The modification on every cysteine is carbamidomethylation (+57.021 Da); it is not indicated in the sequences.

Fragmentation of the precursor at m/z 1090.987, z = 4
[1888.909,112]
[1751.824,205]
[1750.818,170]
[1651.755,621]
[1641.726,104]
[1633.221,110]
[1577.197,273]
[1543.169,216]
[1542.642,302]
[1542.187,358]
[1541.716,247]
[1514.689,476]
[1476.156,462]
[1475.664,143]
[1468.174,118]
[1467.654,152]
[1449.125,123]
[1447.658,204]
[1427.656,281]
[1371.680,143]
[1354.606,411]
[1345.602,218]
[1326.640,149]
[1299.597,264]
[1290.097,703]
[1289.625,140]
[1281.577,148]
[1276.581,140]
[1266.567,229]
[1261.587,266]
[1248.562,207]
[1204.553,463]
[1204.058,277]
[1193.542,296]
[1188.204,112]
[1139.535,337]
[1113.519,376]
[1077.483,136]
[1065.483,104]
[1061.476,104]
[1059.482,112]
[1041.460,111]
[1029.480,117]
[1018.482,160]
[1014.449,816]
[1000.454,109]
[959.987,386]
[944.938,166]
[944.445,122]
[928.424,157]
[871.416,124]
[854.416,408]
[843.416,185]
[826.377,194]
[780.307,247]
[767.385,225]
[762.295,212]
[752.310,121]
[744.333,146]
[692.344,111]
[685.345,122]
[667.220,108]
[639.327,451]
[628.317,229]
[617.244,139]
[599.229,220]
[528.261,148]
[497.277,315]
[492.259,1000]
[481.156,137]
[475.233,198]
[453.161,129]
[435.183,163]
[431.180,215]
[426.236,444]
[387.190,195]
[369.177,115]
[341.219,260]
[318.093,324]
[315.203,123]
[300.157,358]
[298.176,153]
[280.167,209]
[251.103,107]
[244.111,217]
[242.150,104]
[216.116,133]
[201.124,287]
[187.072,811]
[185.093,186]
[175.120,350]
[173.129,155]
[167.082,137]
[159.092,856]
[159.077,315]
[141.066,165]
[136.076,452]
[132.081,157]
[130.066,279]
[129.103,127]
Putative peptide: GELSDDYPSLQAMGW[Trp->Kynurenin]EGNEVGSFHVHSGAWVCSQFPGYR
Conf.: more likely than not
Alternatives: none found
Annotated peaks:
175.120,y1
492.259,y4
639.327,y5
767.385,y6
854.416,y7
1014.449,y8
1113.519,y9
1299.597,y10
1427.656,y12
1514.689,y13
1651.755,y14
826.377,y14^2+
1750.818,y15
944.445,y16^2+
1139.535,y20^2+
1204.058,y21^2+
1543.169,y27^2+
1354.606,y36^3+
187.072,b2
300.157,b3
387.190,b4
617.244,b6
780.307,b7
1077.483,b10
1276.581,b12
1467.654,b27^2+
475.233,y4-NH3
1281.577,y10-H2O
1345.602,y24-NH3^2+
369.177,b4-H2O
599.229,b6-H2O
762.295,b7-H2O
159.077,a2
752.310,a7
167.082,int PS-H2O
173.129,int LS-CO
185.093,int PS
201.124,int LS
242.150,int LQ
280.167,int PSL-H2O
298.176,int PSL
318.093,int SDD
426.236,int PSLQ
431.180,int LSDD
481.156,int SDDY
497.277,int PSLQA
628.317,int PSLQAM
136.076,immonium Y
159.092,immonium W
944.938,y16^2+ 13C
1204.553,y21^2+ 13C
1751.824,y15 13C

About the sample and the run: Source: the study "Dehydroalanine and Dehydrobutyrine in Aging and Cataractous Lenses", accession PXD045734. The sample material stems from Homo sapiens. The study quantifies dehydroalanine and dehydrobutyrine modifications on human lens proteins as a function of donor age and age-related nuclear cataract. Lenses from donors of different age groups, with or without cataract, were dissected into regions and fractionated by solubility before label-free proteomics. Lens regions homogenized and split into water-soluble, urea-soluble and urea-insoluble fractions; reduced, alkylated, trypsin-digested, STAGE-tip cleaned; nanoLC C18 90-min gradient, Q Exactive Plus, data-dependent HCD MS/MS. Experimental condition: material: lens fiber cells; extract: urea-insoluble fraction; lens region: inner nucleus. Proteolysis: trypsin. How were the ions fragmented? By HCD.